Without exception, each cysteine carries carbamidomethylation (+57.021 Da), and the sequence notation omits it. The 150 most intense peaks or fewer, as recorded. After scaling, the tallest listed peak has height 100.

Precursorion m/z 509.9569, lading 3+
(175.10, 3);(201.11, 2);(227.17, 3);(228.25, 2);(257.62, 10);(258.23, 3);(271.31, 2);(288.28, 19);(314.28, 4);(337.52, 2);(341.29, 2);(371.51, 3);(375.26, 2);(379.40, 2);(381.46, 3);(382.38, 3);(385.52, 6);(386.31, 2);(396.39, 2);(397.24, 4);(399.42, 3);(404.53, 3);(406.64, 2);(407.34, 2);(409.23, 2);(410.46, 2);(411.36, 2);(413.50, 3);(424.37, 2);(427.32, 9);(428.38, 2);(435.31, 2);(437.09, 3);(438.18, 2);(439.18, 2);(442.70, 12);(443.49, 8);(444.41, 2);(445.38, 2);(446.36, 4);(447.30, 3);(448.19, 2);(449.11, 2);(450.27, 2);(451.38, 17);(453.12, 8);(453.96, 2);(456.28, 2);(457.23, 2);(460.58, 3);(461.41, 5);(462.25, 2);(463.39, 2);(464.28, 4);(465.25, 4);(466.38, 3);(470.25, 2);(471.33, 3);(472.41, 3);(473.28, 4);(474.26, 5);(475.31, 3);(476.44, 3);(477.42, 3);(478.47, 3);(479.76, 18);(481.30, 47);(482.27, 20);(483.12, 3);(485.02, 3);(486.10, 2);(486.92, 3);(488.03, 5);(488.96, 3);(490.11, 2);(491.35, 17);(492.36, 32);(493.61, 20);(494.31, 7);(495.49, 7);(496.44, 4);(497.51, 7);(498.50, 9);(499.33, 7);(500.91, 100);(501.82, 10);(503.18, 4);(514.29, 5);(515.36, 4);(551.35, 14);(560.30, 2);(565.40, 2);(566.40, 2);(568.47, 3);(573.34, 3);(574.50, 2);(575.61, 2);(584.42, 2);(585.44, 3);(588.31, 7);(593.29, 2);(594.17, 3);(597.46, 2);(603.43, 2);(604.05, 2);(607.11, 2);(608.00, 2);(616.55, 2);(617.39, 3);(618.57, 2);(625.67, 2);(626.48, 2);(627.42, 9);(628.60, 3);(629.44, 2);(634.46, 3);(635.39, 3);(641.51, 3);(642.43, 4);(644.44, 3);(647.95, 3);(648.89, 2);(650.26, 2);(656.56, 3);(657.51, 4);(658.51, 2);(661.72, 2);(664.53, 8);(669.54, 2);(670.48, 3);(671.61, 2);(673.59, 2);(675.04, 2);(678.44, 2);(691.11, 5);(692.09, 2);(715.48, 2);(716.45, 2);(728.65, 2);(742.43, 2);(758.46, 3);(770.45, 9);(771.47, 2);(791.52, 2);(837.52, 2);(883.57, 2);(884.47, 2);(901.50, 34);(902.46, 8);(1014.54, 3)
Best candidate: LSLISQQMIPELR, almost certain, 99%
Modified residues: none
Precursor error: -0.1 ppm
Observed mass: 1526.849 Da
Order not shown by the fragments: L1-L3, S5-Q6, I9-E11
Labelled peaks: y1 = 175.10, y4++ or b5++ = 257.62, y2 = 288.28, b3 = 314.28, b4 = 427.32, b4 13C = 428.38, b8++ = 451.38, y9++ = 551.35, y5 = 627.42, y5 13C = 628.60, b6 = 642.43, y6 = 758.46, b7 = 770.45, b7 13C = 771.47, b8 = 901.50, b8 13C = 902.46

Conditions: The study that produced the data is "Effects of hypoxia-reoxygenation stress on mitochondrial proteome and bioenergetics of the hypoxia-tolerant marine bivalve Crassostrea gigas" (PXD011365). The sample material stems from Magallana gigas. Experimental condition: material: gill mitochondria; extract: phosphoprotein-enriched mitochondrial proteins. The proteins underwent trypsin digestion. The fragment scans are low resolution (about ±0.5 m/z).